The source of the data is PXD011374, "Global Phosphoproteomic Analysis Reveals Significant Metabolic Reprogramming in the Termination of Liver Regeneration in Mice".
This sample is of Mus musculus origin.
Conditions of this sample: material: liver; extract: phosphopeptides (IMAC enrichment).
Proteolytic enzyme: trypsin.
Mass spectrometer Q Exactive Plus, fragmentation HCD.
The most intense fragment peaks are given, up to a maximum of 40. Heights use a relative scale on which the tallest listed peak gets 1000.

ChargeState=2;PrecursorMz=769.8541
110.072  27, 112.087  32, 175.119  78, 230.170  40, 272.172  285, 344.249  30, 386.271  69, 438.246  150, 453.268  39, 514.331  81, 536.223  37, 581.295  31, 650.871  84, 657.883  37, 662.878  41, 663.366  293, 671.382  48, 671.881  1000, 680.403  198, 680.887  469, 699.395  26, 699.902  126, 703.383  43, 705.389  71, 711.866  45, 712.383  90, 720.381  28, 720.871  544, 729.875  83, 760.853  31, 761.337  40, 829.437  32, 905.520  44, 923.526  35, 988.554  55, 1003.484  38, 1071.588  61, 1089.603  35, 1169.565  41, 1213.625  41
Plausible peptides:
  [TMT6plex]-RQPS[Phospho]PQPS[Phospho]PR [0.90]
Elemental formula: C56[13C]4H102N19[15N]O23P2
Precursor error: -4.5 ppm
Share of listed intensity explained: 37%
Cleavages seen: 6 of 9
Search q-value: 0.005
Source protein: Serine/arginine repetitive matrix protein 2 (Srrm2, Q8BTI8)
Residues: 2653-2662
Measured neutral mass: 1537.694 Da
Annotated peaks:
720.871,p-H3PO4++
272.172,y2
680.403,b4-H3PO4
438.246,y4-H3PO4
514.331,b2
175.119,y1
386.271,b1
905.520,b6-H3PO4
1169.565,b8-H3PO4
761.337,y6
230.170,whole tag
1003.484,b6
536.223,y4
112.087,immonium R-NH3
760.853,p-H2O++